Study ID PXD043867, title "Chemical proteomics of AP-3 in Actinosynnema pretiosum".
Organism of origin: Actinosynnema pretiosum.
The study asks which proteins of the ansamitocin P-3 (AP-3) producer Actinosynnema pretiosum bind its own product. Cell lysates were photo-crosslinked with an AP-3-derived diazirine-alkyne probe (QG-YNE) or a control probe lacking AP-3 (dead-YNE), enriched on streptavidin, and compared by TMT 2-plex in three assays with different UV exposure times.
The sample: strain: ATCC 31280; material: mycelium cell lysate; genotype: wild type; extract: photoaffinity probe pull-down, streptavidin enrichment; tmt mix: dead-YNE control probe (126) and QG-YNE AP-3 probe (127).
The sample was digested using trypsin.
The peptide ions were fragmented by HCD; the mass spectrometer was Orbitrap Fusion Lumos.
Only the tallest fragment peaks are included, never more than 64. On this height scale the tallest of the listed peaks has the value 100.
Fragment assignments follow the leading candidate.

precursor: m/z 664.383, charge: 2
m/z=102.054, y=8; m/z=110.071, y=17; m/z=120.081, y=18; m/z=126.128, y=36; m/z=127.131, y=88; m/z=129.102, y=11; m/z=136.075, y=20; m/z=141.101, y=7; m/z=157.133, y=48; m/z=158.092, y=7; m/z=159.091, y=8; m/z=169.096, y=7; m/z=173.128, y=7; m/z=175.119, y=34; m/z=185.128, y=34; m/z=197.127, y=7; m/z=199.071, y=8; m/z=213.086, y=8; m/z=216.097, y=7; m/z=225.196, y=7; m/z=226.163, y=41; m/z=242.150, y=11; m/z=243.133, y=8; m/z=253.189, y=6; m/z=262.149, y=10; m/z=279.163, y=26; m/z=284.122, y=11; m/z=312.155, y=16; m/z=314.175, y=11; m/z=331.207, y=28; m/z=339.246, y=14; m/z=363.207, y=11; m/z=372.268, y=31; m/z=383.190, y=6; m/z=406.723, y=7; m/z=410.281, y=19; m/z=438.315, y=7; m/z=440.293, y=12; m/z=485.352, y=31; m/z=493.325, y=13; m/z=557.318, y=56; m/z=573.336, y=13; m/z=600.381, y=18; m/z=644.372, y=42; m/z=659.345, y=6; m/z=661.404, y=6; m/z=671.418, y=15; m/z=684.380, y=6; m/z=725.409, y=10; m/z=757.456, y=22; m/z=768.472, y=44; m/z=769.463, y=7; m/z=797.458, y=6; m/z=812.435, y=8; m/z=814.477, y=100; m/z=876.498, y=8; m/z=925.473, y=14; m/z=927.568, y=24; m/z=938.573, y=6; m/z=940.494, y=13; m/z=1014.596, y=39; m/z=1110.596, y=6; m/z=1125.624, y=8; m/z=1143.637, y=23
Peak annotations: 175.119 y1; 331.207 y3; 573.336 y5; 644.372 y6; 757.456 y7; 814.477 y8; 927.568 y9; 1014.596 y10; 1143.637 y11; 185.128 b2; 314.175 b3; 158.092 y1-NH3; 797.458 y8-NH3; 1125.624 y11-H2O; 383.190 b4-H2O; 157.133 a2; 242.150 internal GIA; 102.054 E immonium
Peptide: ALESLGIALEGVR [0.99]
Modifications: none | Elemental formula: C58H102N16O19 | Calculated mass: 1326.7507 Da | Explained intensity: 39% | Bond coverage: 9 of 12 | Source protein: ATP-dependent Clp protease ATP-binding subunit (KCV87_18850, A0AA45R1E7) | Residues: 48-60 | Organism: Actinosynnema pretiosum | Order not fixed by the main ion series: A1-L2, L9-E10, G11-V12